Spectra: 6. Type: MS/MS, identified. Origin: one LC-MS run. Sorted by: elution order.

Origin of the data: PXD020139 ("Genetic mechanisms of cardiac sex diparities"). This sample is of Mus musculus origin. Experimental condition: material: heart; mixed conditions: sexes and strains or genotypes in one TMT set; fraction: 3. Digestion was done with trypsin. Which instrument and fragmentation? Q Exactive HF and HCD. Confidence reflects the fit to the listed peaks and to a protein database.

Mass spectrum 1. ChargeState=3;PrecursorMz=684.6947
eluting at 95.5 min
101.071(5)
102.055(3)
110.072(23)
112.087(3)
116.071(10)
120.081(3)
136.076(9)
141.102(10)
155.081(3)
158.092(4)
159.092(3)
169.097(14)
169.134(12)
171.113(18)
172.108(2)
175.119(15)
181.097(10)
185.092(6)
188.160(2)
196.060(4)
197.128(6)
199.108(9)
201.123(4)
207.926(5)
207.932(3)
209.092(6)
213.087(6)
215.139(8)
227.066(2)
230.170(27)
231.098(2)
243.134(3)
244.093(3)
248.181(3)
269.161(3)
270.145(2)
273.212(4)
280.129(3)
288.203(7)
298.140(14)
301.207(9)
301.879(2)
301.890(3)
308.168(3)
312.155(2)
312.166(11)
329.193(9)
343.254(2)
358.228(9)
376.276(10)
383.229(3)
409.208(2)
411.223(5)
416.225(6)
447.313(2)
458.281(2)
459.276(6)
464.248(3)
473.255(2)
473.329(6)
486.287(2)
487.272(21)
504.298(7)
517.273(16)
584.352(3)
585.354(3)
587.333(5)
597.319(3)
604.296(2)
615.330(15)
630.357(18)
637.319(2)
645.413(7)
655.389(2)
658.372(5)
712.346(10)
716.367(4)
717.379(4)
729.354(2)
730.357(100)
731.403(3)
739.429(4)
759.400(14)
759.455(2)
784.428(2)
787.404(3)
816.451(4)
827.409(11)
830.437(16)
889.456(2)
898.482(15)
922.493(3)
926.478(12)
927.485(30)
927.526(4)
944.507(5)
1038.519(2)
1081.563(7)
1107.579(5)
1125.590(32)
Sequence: (tmt)-AGEQDPVPTPAELTSPGR via the M+1 peak
ID confidence: 0.99
Annotated peaks:
m/z 730.36: b(5)
m/z 1125.59: y(11)
m/z 927.49: y(9)
m/z 230.17: tag ion
m/z 487.27: b(3)
m/z 171.11: internal PT-CO
m/z 630.36: y(6)
m/z 830.44: y(8)
m/z 517.27: y(5)
m/z 175.12: y(1)
m/z 615.33: b(4)
m/z 898.48: a(7)
m/z 298.14: internal PAE
m/z 759.40: y(7)
m/z 169.10: internal PA
m/z 169.13: internal PV-CO
m/z 926.48: b(7)
m/z 827.41: b(6)
m/z 312.17: y(3)-NH3
m/z 141.10: internal PA-CO
m/z 712.35: b(5)-H2O
m/z 181.10: internal PT-H2O
m/z 358.23: b(2)
m/z 199.11: internal PT
m/z 329.19: y(3)
m/z 301.21: b(1)
m/z 215.14: internal LT
m/z 185.09: internal SP
m/z 416.23: y(4)
m/z 197.13: internal PV
m/z 213.09: internal DP
m/z 459.28: a(3)
m/z 411.22: internal PAEL
m/z 587.33: a(4)
m/z 101.07: imm(Q)
m/z 1107.58: y(11)-H2O
m/z 158.09: y(1)-NH3
m/z 273.21: a(1)
m/z 155.08: internal PG
m/z 112.09: imm(R-NH3)
m/z 102.06: imm(E)
m/z 464.25: y(9)++
m/z 243.13: internal EL
m/z 597.32: b(4)-H2O
m/z 244.09: internal QD
m/z 280.13: internal PAE-H2O
m/z 270.15: internal TPA
m/z 409.21: internal DPVP
m/z 312.16: internal DPV

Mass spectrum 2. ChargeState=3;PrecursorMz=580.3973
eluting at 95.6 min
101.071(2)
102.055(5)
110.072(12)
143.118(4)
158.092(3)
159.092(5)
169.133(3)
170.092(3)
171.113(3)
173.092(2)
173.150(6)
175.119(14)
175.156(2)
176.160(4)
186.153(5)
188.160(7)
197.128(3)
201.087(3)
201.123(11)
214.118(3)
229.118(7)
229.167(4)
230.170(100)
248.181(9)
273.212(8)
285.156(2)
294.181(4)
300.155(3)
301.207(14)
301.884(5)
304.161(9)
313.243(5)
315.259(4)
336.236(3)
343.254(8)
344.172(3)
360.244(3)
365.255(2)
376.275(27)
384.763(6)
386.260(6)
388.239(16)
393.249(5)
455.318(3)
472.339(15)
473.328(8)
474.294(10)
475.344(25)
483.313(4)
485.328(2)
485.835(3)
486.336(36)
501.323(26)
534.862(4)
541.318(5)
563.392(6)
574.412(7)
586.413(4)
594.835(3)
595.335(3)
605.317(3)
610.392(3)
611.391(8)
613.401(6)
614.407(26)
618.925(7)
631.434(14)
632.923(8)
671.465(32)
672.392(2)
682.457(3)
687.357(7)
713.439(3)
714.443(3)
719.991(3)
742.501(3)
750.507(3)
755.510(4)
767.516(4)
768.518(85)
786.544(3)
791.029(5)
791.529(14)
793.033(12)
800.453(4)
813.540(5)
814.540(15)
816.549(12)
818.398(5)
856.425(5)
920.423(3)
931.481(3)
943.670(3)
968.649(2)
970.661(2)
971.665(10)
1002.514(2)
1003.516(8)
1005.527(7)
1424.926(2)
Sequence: (tmt)-ASLLK(tmt)PPVVK(tmt)
ID confidence: 0.99
Annotated peaks:
m/z 230.17: tag ion
m/z 768.52: y(5)
m/z 486.34: b(5)++
m/z 671.47: y(4)
m/z 376.28: y(1)
m/z 501.32: b(3)
m/z 614.41: b(4)
m/z 475.34: y(2)
m/z 388.24: b(2)
m/z 301.21: b(1)
m/z 201.12: internal SL
m/z 971.67: b(5)
m/z 473.33: a(3)
m/z 632.92: b(8)++
m/z 273.21: a(1)
m/z 574.41: y(3)
m/z 563.39: y(6)++
m/z 384.76: y(5)++
m/z 393.25: internal PPVV
m/z 586.41: a(4)
m/z 534.86: b(6)++
m/z 294.18: internal PPV
m/z 483.31: b(3)-H2O
m/z 197.13: internal PV
m/z 169.13: internal PV-CO
m/z 719.99: y(9)++
m/z 943.67: a(5)
m/z 336.24: y(4)++
m/z 455.32: internal K(tmt)P
m/z 360.24: a(2)
m/z 682.46: b(9)++

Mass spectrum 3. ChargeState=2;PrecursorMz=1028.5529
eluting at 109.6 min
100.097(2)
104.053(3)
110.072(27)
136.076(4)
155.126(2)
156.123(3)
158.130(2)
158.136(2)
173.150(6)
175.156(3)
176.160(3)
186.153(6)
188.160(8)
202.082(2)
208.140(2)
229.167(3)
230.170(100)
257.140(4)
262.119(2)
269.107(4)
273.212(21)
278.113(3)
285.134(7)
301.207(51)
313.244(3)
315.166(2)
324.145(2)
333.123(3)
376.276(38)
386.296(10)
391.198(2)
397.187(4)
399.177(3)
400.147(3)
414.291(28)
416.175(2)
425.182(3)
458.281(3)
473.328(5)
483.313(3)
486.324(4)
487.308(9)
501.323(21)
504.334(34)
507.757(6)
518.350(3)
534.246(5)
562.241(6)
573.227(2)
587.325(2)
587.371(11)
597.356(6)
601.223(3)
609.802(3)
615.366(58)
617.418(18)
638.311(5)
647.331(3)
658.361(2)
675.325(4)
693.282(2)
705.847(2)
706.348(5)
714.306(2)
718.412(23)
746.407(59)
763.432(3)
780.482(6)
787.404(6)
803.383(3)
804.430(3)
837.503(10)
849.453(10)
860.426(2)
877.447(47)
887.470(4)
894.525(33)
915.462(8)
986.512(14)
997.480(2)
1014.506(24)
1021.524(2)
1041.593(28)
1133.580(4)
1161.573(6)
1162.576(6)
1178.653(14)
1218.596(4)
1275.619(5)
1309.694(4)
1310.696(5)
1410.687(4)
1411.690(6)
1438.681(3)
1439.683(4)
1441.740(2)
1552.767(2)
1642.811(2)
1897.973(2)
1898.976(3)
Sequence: (tmt)-ALSNMMHFGGYIQK(tmt) via the M+1 peak
ID confidence: 0.99
Annotated peaks:
m/z 230.17: tag ion
m/z 746.41: b(5)
m/z 615.37: b(4)
m/z 301.21: b(1)
m/z 877.45: b(6)
m/z 376.28: y(1)
m/z 504.33: y(2)
m/z 894.53: y(6)
m/z 414.29: b(2)
m/z 1041.59: y(7)
m/z 110.07: imm(H)
m/z 1014.51: b(7)
m/z 718.41: a(5)
m/z 273.21: a(1)
m/z 501.32: b(3)
m/z 617.42: y(3)
m/z 986.51: a(7)
m/z 1178.65: y(8)
m/z 587.37: a(4)
m/z 386.30: a(2)
m/z 849.45: a(6)
m/z 837.50: y(5)
m/z 487.31: y(2)-NH3
m/z 285.13: internal HF
m/z 597.36: b(4)-H2O
m/z 507.76: b(7)++
m/z 780.48: y(4)
m/z 1162.58: b(8) 13C
m/z 1161.57: b(8)
m/z 1411.69: a(11) 13C
m/z 1275.62: b(10)
m/z 1310.70: y(9) 13C
m/z 473.33: a(3)
m/z 638.31: b(10)++
m/z 269.11: internal MH
m/z 1133.58: a(8)
m/z 1439.68: b(11) 13C
m/z 257.14: internal HF-CO
m/z 1309.69: y(9)
m/z 486.32: y(2)-H2O
m/z 1218.60: b(9)
m/z 136.08: imm(Y)
m/z 1410.69: a(11)
m/z 483.31: b(3)-H2O
m/z 1438.68: b(11)
m/z 399.18: internal HFGG
m/z 278.11: internal GGY
m/z 609.80: b(9)++
m/z 400.15: internal MMH
m/z 425.18: internal FGGY
m/z 333.12: internal SNM
m/z 104.05: imm(M)
m/z 202.08: internal SN
m/z 262.12: internal FGG
m/z 997.48: b(7)-NH3
m/z 315.17: internal LSN
m/z 391.20: internal GGYI
m/z 860.43: b(6)-NH3
m/z 416.18: internal MHF

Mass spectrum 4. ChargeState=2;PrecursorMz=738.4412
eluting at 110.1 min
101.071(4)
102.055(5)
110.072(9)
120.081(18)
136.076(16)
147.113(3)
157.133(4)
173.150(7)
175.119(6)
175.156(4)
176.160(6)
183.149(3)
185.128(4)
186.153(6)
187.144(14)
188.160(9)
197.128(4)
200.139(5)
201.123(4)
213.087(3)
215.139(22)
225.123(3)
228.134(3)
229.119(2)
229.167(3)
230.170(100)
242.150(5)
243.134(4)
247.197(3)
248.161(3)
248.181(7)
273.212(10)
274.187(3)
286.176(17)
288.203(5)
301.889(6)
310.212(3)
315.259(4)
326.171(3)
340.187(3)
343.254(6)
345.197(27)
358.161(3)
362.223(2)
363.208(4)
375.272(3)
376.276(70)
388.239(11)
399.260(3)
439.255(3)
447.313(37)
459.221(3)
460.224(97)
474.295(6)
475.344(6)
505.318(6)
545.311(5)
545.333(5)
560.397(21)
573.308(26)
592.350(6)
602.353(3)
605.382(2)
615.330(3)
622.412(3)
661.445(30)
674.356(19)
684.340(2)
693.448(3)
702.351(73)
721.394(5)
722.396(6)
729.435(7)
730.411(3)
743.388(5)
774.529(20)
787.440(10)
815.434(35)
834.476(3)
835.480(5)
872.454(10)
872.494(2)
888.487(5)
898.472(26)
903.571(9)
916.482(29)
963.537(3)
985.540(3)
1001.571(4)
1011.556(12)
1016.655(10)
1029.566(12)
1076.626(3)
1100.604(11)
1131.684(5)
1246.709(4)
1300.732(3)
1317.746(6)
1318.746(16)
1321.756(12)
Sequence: (tmt)-DDLELTLAK(tmt)
ID confidence: 0.99
Annotated peaks:
m/z 230.17: tag ion
m/z 460.22: b(2)
m/z 702.35: b(4)
m/z 376.28: y(1)
m/z 447.31: y(2)
m/z 815.43: b(5)
m/z 661.45: y(4)
m/z 916.48: b(6)
m/z 345.20: b(1)
m/z 898.47: b(6)-H2O
m/z 573.31: b(3)
m/z 215.14: internal LT
m/z 560.40: y(3)
m/z 774.53: y(5)
m/z 674.36: a(4)
m/z 286.18: internal TLA
m/z 187.14: internal LT-CO
m/z 1029.57: b(7)
m/z 1011.56: b(7)-H2O
m/z 1100.60: b(8)
m/z 1016.66: y(7)
m/z 787.44: a(5)
m/z 903.57: y(6)
m/z 729.44: parent-H2O++
m/z 888.49: a(6)
m/z 102.06: imm(E)
m/z 1131.68: y(8)
m/z 545.31: a(3)
m/z 243.13: internal LE
m/z 201.12: internal DL-CO
m/z 157.13: internal LA-CO
m/z 197.13: internal LT-H2O
m/z 185.13: internal LA
m/z 1001.57: a(7)
m/z 358.16: internal DLE
m/z 399.26: internal LTLA
m/z 225.12: internal LE-H2O
m/z 684.34: b(4)-H2O
m/z 229.12: internal DL

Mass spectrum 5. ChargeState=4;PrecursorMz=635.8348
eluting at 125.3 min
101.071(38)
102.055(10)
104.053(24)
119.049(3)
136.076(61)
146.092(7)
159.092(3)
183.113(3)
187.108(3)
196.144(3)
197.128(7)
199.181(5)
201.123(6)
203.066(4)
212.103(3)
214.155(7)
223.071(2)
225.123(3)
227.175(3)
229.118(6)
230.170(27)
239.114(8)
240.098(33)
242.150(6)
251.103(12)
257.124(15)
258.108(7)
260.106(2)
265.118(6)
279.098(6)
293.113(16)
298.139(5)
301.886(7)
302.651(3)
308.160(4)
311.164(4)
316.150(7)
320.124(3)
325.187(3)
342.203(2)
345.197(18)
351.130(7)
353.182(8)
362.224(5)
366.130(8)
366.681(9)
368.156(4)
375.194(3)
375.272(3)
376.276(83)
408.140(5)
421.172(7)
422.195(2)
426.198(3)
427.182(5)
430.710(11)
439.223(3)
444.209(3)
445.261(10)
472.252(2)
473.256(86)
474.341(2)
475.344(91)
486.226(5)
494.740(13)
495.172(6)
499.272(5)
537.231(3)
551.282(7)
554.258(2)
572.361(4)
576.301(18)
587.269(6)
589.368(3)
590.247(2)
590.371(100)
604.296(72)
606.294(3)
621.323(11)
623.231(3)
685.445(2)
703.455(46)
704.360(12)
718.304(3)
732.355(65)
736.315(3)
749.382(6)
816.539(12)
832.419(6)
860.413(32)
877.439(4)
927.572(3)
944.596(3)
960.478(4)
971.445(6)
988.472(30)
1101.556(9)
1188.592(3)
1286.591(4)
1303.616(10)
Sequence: (tmt)-DQMQQQLSDYEQLLDVK(tmt) via the M+1 peak
ID confidence: 0.99
Annotated peaks:
m/z 590.37: y(3)
m/z 475.34: y(2)
m/z 473.26: b(2)
m/z 376.28: y(1)
m/z 604.30: b(3)
m/z 732.36: b(4)
m/z 136.08: imm(Y)
m/z 703.46: y(4)
m/z 101.07: imm(Q)
m/z 240.10: internal EQ-H2O
m/z 860.41: b(5)
m/z 988.47: b(6)
m/z 230.17: tag ion
m/z 104.05: imm(M)
m/z 345.20: b(1)
m/z 576.30: a(3)
m/z 293.11: internal YE
m/z 257.12: internal QQ
m/z 816.54: y(5)
m/z 251.10: internal DY-CO
m/z 704.36: a(4)
m/z 102.06: imm(E)
m/z 445.26: a(2)
m/z 1303.62: b(9)
m/z 1101.56: b(7)
m/z 366.13: internal SDY
m/z 258.11: internal EQ
m/z 214.16: internal QL-CO
m/z 316.15: internal LSD
m/z 421.17: internal YEQ
m/z 495.17: internal SDYE
m/z 587.27: b(3)-NH3
m/z 265.12: internal YE-CO
m/z 971.45: b(6)-NH3
m/z 279.10: internal DY
m/z 201.12: internal LS
m/z 242.15: internal QL
m/z 832.42: a(5)
m/z 229.12: internal LD
m/z 408.14: internal DYE
m/z 298.14: internal LSD-H2O
m/z 199.18: internal LL-CO
m/z 960.48: a(6)
m/z 203.07: internal SD
m/z 1286.59: b(9)-NH3
m/z 572.36: y(3)-H2O
m/z 183.11: internal LS-H2O
m/z 944.60: y(6)
m/z 927.57: y(6)-NH3
m/z 227.18: internal LL
m/z 1188.59: b(8)
m/z 444.21: internal QLSD
m/z 342.20: internal LLD
m/z 260.11: internal QM
m/z 685.45: y(4)-H2O

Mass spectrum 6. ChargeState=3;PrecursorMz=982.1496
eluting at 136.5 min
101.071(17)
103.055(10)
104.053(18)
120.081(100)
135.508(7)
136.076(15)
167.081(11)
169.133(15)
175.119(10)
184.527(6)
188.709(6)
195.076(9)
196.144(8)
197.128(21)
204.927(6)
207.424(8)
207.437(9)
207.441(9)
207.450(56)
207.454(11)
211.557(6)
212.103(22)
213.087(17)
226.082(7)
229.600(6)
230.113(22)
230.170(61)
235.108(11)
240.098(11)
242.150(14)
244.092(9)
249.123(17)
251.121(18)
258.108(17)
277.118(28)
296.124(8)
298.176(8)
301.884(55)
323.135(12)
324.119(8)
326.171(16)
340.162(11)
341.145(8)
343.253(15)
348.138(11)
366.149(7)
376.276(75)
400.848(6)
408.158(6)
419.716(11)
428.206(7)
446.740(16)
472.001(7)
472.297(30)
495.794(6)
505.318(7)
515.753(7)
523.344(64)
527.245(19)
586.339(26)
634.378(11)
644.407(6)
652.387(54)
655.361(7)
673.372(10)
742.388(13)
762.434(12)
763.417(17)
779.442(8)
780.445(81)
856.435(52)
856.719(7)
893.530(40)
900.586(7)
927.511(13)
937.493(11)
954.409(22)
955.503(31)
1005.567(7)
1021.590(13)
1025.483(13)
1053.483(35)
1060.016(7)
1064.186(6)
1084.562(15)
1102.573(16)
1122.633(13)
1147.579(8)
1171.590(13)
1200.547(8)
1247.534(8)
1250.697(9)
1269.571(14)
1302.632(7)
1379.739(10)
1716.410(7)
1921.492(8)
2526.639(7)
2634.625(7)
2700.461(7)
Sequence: (tmt)-IEGGSS(ph)NVFSMFEQTQIQEFK(tmt)
ID confidence: 0.95
Annotated peaks:
m/z 120.08: imm(F)
m/z 780.45: y(4)
m/z 376.28: y(1)
m/z 523.34: y(2)
m/z 230.17: tag ion
m/z 652.39: y(3)
m/z 856.44: b(7)-H3PO4
m/z 893.53: y(5)
m/z 1053.48: b(8)
m/z 955.50: b(8)-H3PO4
m/z 472.30: b(2)
m/z 277.12: internal FE
m/z 586.34: b(4)
m/z 954.41: b(7)
m/z 230.11: internal QT
m/z 212.10: internal QT-H2O
m/z 104.05: imm(M)
m/z 258.11: internal EQ
m/z 249.12: internal FE-CO
m/z 763.42: y(4)-NH3
m/z 101.07: imm(Q)
m/z 1102.57: b(9)-H3PO4
m/z 343.25: b(1)
m/z 242.15: internal QI
m/z 1269.57: b(10)-H2O
m/z 1021.59: y(6)
m/z 742.39: b(6)-H3PO4
m/z 1122.63: y(7)
m/z 1025.48: a(8)
m/z 762.43: y(4)-H2O
m/z 348.14: internal FSM-H2O
m/z 634.38: y(3)-H2O
m/z 235.11: internal FS
m/z 240.10: internal EQ-H2O
m/z 1379.74: y(9)
m/z 673.37: b(5)
m/z 244.09: internal EGG
m/z 1250.70: y(8)
m/z 1200.55: b(9)
m/z 655.36: b(5)-H2O
m/z 366.15: internal FSM
m/z 226.08: internal EGG-H2O
m/z 408.16: internal MFE